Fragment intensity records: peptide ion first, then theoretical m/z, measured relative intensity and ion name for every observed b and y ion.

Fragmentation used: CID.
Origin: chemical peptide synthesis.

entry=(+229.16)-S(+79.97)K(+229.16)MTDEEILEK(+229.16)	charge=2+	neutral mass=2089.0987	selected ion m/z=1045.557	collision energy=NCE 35
#m/z (Th)	INTENSITY	assignment
989.572	100.0	y(6)
847.476	41.0	y(10)++
376.276	30.0	y(1)
1101.542	24.0	b(5)
731.486	22.0	y(4)
986.515	20.0	b(4)
618.402	18.0	y(3)
857.922	18.0	b(10)++
860.529	17.0	y(5)
1104.599	16.0	y(7)
505.318	14.0	y(2)
1205.646	11.0	y(8)
615.796	10.0	b(6)++
1336.687	10.0	y(9)
1714.838	9.0	b(10)
1359.627	7.0	b(7)
1693.945	7.0	y(10)
603.327	5.0	y(8)++
885.467	5.0	b(3)
1230.584	5.0	b(6)
1585.795	5.0	b(9)
1472.711	4.0	b(8)
397.169	2.0	b(1)
680.317	2.0	b(7)++
754.426	2.0	b(2)
793.401	2.0	b(9)++
551.274	1.0	b(5)++
668.847	1.0	y(9)++

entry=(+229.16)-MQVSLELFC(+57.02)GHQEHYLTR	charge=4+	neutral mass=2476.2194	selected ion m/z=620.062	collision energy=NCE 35
#m/z (Th)	INTENSITY	assignment
724.330	100.0	y(11)++
780.872	66.0	y(12)++
845.394	56.0	y(13)++
650.796	40.0	y(10)++
588.338	23.0	b(3)
901.936	23.0	y(14)++
917.496	23.0	b(6)
675.370	20.0	b(4)
601.626	16.0	y(14)+++
520.917	15.0	y(12)+++
570.781	14.0	y(9)++
489.269	13.0	b(2)
788.454	13.0	b(5)
945.452	12.0	y(15)++
642.645	11.0	b(14)+++
552.314	8.0	y(4)
946.474	8.0	y(7)
1030.580	6.0	b(7)
483.223	5.0	y(11)+++
563.932	5.0	y(13)+++
630.637	5.0	y(15)+++
689.373	5.0	y(5)
361.211	3.0	b(1)
389.251	3.0	y(3)
434.200	3.0	y(10)+++
473.741	3.0	y(7)++
542.270	3.0	y(8)++
818.416	3.0	y(6)
894.934	3.0	b(13)++
230.462	2.0	y(5)+++
663.660	2.0	y(16)+++
696.999	2.0	b(15)+++
766.384	2.0	b(11)++
768.377	2.0	b(17)+++
830.413	2.0	b(12)++
345.190	1.0	y(5)++
706.346	1.0	y(17)+++
734.694	1.0	b(16)+++
1083.533	1.0	y(8)
1177.649	1.0	b(8)

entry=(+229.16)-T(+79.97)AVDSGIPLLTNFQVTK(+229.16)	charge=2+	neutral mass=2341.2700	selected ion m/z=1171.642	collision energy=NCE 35
#m/z (Th)	INTENSITY	assignment
1389.830	100.0	y(10)
953.454	41.0	b(7)
1646.968	24.0	y(13)
1066.609	19.0	y(7)
696.317	18.0	b(4)
965.562	8.0	y(6)
1761.995	8.0	y(14)
1179.693	7.0	y(8)
477.323	6.0	y(2)
581.290	6.0	b(3)
1559.936	6.0	y(12)
1932.100	6.0	y(16)
851.519	5.0	y(5)
576.392	4.0	y(3)
704.450	4.0	y(4)
840.370	4.0	b(6)
1276.675	4.0	b(10)
1502.914	4.0	y(11)
376.276	3.0	y(1)
411.184	3.0	b(1)
966.554	3.0	y(16)++
1861.063	3.0	y(15)
695.419	2.0	y(10)++
783.349	2.0	b(5)
1865.961	2.0	b(15)
482.221	1.0	b(2)
1292.778	1.0	y(9)
1491.766	1.0	b(12)
1766.893	1.0	b(14)

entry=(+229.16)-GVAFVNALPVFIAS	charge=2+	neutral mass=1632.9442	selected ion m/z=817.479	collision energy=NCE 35
#m/z (Th)	INTENSITY	assignment
1001.598	100.0	b(8)
633.361	40.0	y(6)
746.445	13.8	y(7)
888.514	13.8	b(7)
457.297	9.2	b(3)
703.434	9.2	b(5)
1197.719	9.2	b(10)
1344.788	6.2	b(11)
604.366	3.1	b(4)
931.525	3.1	y(9)
437.239	1.5	y(4)
1030.593	1.5	y(10)

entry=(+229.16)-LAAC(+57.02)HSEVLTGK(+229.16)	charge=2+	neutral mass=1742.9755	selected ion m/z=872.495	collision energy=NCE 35
#m/z (Th)	INTENSITY	assignment
962.572	100.0	y(7)
647.429	93.0	y(4)
1099.631	74.0	y(8)
534.345	67.0	y(3)
998.493	61.0	b(7)
746.497	60.0	y(5)
1097.561	58.0	b(8)
1210.645	54.0	b(9)
782.418	53.0	b(5)
645.359	50.0	b(4)
414.291	49.0	b(2)
1259.661	48.0	y(9)
433.297	47.0	y(2)
1401.736	44.0	y(11)
485.328	43.0	b(3)
343.254	40.0	b(1)
1330.699	39.0	y(10)
376.276	20.0	y(1)
701.372	15.0	y(11)++
1311.693	12.0	b(10)
656.350	8.0	b(10)++
1368.714	8.0	b(11)
499.750	6.0	b(7)++
549.284	5.0	b(8)++
630.334	4.0	y(9)++
665.853	4.0	y(10)++
684.861	4.0	b(11)++
875.540	4.0	y(6)
550.319	3.0	y(8)++
435.229	2.0	b(6)++
481.790	2.0	y(7)++
605.826	2.0	b(9)++

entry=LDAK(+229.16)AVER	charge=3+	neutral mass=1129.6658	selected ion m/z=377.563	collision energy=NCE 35
#m/z (Th)	INTENSITY	assignment
451.785	100.0	y(6)++
474.267	52.0	y(4)
509.298	44.0	y(7)++
329.210	38.0	b(4)++
300.155	28.0	b(3)
416.266	28.0	y(5)++
403.230	25.0	y(3)
364.729	22.0	b(5)++
229.118	19.0	b(2)
175.119	17.0	y(1)
304.162	17.0	y(2)
478.784	12.0	b(7)++
414.263	10.0	b(6)++
202.119	2.0	y(3)++
657.413	1.0	b(4)

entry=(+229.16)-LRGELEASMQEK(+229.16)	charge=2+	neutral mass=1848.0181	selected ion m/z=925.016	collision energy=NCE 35
#m/z (Th)	INTENSITY	assignment
376.276	100.0	y(1)
1473.757	77.5	b(11)
685.419	74.2	b(4)
1164.613	68.6	y(8)
1350.677	52.8	y(10)
851.449	41.6	y(5)
505.318	33.7	y(2)
633.377	32.6	y(3)
764.417	31.5	y(4)
499.355	27.0	b(2)
753.893	27.0	y(11)++
798.503	25.9	b(5)
737.382	24.7	b(11)++
998.583	23.6	b(7)
1216.656	23.6	b(9)
1344.714	22.5	b(10)
927.546	19.1	b(6)
1085.615	16.9	b(8)
1051.529	15.7	y(7)
556.377	10.1	b(3)
672.861	10.1	b(10)++
343.254	6.7	b(1)
1293.656	6.7	y(9)
1506.778	6.7	y(11)
499.795	5.6	b(7)++
543.311	3.4	b(8)++

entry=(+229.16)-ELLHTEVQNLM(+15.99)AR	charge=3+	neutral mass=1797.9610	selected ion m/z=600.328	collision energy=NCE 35
#m/z (Th)	INTENSITY	assignment
476.769	100.0	b(6)++
585.381	86.2	b(3)
748.377	79.3	y(6)
526.303	72.4	b(7)++
361.724	51.7	b(4)++
412.247	51.7	b(5)++
847.445	51.7	y(7)
590.332	44.8	b(8)++
620.318	34.5	y(5)
722.440	34.5	b(4)
976.488	24.1	y(8)
506.276	20.7	y(4)
647.354	20.7	b(9)++
703.896	20.7	b(10)++
1077.536	17.2	y(9)
393.191	10.3	y(3)
472.297	10.3	b(2)
539.271	10.3	y(9)++
777.413	10.3	b(11)++
812.932	6.9	b(12)++
823.488	6.9	b(5)
246.156	3.4	y(2)
359.213	3.4	b(1)
424.226	3.4	y(7)++
664.343	3.4	y(11)++

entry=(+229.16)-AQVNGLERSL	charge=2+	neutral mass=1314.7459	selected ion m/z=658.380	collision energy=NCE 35
#m/z (Th)	INTENSITY	assignment
549.317	100.0	b(8)++
592.833	77.6	b(9)++
941.525	55.3	b(7)
528.334	33.0	b(3)
642.377	33.0	b(4)
375.235	31.9	y(3)
812.483	31.9	b(6)
429.266	28.7	b(2)
788.426	23.4	y(7)
1015.553	23.4	y(9)
301.207	20.2	b(1)
887.495	20.2	y(8)
699.399	19.2	b(5)
674.383	11.7	y(6)
617.362	6.4	y(5)
504.278	5.3	y(4)
219.134	4.3	y(2)
444.251	4.3	y(8)++
508.280	3.2	y(9)++
337.695	2.1	y(6)++
394.717	2.1	y(7)++

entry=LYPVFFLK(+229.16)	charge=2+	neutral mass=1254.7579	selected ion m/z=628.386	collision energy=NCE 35
#m/z (Th)	INTENSITY	assignment
490.313	100.0	y(6)++
376.276	18.0	y(1)
489.360	15.0	y(2)
767.413	10.0	b(6)
880.497	10.0	b(7)
979.618	10.0	y(6)
783.497	8.0	y(4)
473.276	7.0	b(4)
636.428	6.0	y(3)
882.565	3.0	y(5)
277.155	2.0	b(2)
374.207	2.0	b(3)
571.844	2.0	y(7)++